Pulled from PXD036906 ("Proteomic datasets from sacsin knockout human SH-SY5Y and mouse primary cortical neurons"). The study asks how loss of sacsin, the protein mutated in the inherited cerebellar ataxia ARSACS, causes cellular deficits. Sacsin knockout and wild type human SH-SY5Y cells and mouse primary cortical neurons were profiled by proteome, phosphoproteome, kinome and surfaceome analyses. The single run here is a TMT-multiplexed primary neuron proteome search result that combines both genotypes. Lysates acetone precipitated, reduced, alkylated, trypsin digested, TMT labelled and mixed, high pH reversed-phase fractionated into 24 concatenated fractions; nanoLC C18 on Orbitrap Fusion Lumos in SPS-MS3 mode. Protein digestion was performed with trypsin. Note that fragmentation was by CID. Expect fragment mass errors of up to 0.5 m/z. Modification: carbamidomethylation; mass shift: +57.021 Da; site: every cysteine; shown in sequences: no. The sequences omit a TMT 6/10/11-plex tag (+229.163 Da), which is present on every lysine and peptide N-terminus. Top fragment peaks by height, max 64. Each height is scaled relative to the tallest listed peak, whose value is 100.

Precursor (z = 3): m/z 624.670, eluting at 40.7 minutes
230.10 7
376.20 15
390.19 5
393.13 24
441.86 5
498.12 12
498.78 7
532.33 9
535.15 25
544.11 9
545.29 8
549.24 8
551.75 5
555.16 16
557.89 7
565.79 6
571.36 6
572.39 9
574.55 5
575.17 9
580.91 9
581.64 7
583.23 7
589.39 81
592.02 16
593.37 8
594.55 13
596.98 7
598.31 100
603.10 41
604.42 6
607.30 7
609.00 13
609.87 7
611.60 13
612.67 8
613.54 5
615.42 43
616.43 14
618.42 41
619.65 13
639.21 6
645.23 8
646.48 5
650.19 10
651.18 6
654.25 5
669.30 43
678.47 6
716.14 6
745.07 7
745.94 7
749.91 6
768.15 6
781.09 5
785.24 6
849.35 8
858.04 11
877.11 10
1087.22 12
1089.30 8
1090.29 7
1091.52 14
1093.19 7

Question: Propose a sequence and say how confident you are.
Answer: RAQAEPINLDSCLR (prob. 99%)

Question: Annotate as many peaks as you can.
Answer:
393.13: b5(2+)
498.12: b7(2+)
535.15: y4
544.11: y9(2+)
555.16: b8(2+)
603.10: b9-18(2+) or b9-17(2+)
609.00: y10(2+)
611.60: b9(2+)
618.42: precursor-18(3+)
639.21: b4-17
650.19: y5
651.18: y5 iso1
669.30: b10(2+)
768.15: b5-17
785.24: b5
849.35: b13(2+)
877.11: y7
1087.22: y9
1091.52: b8-18